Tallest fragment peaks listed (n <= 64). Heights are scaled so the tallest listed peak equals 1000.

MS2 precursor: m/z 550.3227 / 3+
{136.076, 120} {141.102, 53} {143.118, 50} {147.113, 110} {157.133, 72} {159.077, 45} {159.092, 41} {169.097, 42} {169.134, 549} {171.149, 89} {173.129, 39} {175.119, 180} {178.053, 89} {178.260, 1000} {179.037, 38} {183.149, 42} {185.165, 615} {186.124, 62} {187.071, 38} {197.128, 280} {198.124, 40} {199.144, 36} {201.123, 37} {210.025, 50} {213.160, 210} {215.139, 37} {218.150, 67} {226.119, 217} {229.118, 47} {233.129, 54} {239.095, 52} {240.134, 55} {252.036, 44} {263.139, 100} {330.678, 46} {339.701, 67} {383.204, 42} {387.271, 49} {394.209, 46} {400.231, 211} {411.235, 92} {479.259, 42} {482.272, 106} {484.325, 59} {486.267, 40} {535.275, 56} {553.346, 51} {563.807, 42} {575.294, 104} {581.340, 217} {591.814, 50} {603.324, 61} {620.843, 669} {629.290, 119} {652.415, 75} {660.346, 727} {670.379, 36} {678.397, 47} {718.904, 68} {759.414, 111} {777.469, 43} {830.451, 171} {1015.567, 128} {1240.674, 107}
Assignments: 175.119 (y1), 400.231 (y3), 660.346 (y5), 330.678 (y5²⁺), 759.414 (y6), 830.451 (y7), 1015.567 (y8), 1240.674 (y10), 620.843 (y10²⁺), 670.379 (y11²⁺), 718.904 (y12²⁺), 213.160 (b2), 383.204 (y3-NH3), 563.807 (y9-NH3²⁺), 185.165 (a2), 169.134 (internal PV-CO), 197.128 (internal PV), 198.124 (internal PQ-CO), 226.119 (internal PQ), 411.235 (internal PQK(+57.02)), 482.272 (internal PQK(+57.02)A), 581.340 (internal PQK(+57.02)AV), 678.397 (internal PVPQK(+57.02)A), 136.076 (immonium Y)
Peptide candidates:
1. VLPVPQK(+57.02)AVPYPQR | 90%
Modified residues: carbamidomethylation on K7; Monoisotopic mass: 1647.9461 Da; Error: +0.1 ppm; Matched intensity: 61%; From protein: Beta-casein (CSN2, P02666); Protein's organism: Bos taurus; Precursor neutral mass: 1647.946 Da; Order taken from the database: V1-L2, P5-Q6, P10-Y11, P12-Q13

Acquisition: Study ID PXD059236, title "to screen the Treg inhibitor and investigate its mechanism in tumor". The analysed material came from Homo sapiens. Experimental condition: strain: HEK293T expressing RUNX1-Clu-Myc; genotype: overexpression of RUNX1-Clu-Myc; treatment: MG132 then Lanatoside C; dose: MG132 5 µM; time: MG132 1 h, then Lanatoside C 6 h. The digesting enzyme was trypsin. The peptide ions were fragmented by HCD; the mass spectrometer was Orbitrap Fusion Lumos.